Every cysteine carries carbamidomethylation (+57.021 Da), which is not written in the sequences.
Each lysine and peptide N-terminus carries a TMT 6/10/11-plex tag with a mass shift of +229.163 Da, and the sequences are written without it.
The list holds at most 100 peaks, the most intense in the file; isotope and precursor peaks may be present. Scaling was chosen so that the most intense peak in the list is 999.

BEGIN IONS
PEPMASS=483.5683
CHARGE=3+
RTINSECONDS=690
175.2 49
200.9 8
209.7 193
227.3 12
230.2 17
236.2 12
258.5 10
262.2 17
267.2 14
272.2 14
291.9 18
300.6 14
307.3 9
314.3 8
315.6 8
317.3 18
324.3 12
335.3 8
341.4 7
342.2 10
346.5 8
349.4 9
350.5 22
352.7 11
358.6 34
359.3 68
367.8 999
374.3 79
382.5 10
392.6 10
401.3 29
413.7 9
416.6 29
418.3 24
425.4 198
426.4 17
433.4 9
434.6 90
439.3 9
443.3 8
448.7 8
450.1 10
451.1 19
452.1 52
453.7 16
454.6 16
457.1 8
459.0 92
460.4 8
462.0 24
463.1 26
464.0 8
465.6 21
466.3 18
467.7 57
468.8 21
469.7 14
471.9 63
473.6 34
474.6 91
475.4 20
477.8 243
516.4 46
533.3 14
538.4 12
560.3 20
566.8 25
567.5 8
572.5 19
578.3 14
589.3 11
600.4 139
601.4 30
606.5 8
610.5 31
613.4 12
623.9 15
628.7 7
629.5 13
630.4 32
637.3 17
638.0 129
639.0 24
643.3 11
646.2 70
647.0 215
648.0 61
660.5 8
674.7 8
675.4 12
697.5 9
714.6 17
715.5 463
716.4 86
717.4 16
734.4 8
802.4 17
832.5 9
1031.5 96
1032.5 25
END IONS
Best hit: SGPEDSNDSRR (confidence 99%)
Elemental formula: C53[13C]4H94N19[15N]O24
Calculated monoisotopic mass: 1447.6854 Da
Matched intensity: 62%
Bonds covered: 7 of 10
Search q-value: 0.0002
Protein: Dedicator of cytokinesis protein 6 (DOCK6, Q96HP0)
Observed mass: 1447.683 Da
Order not shown by the fragments: P3-E4, S6-N7, S9-R10
Explained peaks: y1 = 175.2, y3++ = 209.7, y6++ = 367.8, b2 = 374.3, y3-NH3 = 401.3, y3 = 418.3, y7++ = 425.4, b7++ = 459.0, precursor-H2O+++ = 477.8, y10++ = 566.8, b4 = 600.4, b4 iso1 = 601.4, y5-NH3 = 630.4, b10++ = 638.0, b5 = 715.5, b5 iso1 = 716.4, b8 = 1031.5, b8 iso1 = 1032.5

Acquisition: The sample analysed here came from Homo sapiens. Proteins were proteolysed with trypsin. Which instrument and fragmentation? Orbitrap Fusion Lumos and CID. Low-resolution MS/MS; allow 0.5 m/z on fragment masses.